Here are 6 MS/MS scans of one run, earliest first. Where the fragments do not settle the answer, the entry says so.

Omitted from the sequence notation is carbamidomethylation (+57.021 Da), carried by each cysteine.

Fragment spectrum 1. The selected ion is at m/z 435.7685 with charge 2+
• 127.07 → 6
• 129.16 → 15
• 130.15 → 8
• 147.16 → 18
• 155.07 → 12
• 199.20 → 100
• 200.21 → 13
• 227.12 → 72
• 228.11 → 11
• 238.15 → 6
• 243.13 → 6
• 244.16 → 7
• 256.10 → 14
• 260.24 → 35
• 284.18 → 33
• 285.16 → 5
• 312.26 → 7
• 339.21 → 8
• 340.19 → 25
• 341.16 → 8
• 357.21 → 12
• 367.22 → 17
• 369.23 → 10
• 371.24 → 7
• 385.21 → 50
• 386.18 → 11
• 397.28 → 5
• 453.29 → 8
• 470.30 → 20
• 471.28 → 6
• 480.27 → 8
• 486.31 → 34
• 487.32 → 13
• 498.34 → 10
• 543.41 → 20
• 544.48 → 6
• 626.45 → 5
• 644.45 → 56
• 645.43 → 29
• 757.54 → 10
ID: IITGPEIK (probable, 95%)
Elemental formula: C40H71N9O12
Error: +0.3 ppm
Order not fixed by the main ion series: P5-E6
Peak assignments: [(199.20, "a2"), (227.12, "b2"), (644.45, "y6"), (385.21, "b4"), (260.24, "y2"), (486.31, "y4"), (645.43, "y6 isotope"), (543.41, "y5"), (147.16, "y1"), (367.22, "b4-H2O"), (129.16, "y1-H2O"), (487.32, "y4 isotope"), (386.18, "b4 isotope"), (757.54, "y7"), (371.24, "y3-H2O"), (243.13, "y2-NH3"), (544.48, "y5 isotope"), (626.45, "y6-H2O")]

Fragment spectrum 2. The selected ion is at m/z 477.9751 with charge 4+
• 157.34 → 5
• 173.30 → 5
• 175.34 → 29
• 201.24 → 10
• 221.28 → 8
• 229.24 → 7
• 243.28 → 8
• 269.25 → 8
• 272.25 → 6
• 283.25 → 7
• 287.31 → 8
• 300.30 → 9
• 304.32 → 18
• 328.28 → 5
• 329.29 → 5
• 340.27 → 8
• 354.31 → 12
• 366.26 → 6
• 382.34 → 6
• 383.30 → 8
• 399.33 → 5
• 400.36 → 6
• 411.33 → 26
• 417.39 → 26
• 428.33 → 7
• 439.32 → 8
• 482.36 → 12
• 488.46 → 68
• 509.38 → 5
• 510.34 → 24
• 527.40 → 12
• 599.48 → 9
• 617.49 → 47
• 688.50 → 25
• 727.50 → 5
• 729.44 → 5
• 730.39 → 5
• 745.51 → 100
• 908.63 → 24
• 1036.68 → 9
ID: unknown

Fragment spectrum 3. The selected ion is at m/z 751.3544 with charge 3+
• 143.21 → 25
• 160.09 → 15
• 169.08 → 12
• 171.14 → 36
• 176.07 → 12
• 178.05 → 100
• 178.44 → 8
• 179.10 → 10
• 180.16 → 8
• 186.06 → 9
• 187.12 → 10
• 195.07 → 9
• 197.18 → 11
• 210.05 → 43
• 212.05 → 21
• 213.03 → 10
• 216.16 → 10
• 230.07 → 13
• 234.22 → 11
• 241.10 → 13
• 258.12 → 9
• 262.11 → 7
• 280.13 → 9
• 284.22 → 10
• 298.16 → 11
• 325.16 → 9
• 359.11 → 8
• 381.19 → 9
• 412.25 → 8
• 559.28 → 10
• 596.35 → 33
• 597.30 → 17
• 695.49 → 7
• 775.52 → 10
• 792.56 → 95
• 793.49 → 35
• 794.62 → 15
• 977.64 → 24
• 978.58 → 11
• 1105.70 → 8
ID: not identified

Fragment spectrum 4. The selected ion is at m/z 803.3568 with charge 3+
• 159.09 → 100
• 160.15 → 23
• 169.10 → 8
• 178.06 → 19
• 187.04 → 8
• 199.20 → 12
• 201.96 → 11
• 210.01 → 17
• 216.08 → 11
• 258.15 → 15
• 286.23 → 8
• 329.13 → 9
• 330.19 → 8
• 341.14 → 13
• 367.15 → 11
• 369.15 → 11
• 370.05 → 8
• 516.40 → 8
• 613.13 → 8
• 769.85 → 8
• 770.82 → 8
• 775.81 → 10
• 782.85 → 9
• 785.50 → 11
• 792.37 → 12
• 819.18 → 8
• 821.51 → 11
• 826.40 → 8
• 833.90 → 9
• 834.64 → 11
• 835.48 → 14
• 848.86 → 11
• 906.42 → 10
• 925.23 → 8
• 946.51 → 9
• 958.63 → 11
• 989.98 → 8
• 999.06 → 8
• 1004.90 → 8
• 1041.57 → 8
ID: unassigned

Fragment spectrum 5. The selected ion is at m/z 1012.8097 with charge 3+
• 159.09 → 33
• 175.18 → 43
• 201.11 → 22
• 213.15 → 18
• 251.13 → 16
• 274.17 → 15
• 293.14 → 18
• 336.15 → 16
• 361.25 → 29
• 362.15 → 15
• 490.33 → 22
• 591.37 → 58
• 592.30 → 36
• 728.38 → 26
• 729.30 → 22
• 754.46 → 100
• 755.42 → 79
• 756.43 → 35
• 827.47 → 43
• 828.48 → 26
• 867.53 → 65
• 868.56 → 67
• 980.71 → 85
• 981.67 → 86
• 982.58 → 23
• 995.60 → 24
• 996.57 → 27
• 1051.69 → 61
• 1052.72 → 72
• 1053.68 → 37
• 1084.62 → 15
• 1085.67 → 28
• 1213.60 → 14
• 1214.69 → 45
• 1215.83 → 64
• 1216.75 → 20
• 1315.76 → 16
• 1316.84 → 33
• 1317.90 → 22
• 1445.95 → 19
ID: not identified

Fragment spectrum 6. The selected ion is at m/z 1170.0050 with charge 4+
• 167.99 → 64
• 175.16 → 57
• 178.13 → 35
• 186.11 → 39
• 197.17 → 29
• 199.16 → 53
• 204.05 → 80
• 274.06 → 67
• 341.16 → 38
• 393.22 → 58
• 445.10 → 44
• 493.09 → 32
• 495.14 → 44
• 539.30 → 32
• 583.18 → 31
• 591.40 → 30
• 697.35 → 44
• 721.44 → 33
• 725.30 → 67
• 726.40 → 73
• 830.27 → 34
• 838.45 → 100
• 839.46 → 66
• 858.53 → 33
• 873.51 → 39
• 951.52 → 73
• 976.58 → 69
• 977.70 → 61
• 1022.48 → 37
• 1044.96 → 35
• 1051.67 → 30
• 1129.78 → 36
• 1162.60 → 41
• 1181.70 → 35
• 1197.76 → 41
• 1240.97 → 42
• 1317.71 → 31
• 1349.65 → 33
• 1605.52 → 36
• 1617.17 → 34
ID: not identified

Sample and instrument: Cleavage enzyme: trypsin. The experiment used HCD for fragmentation. Fragments were measured at unit resolution, so match them within 0.5 m/z.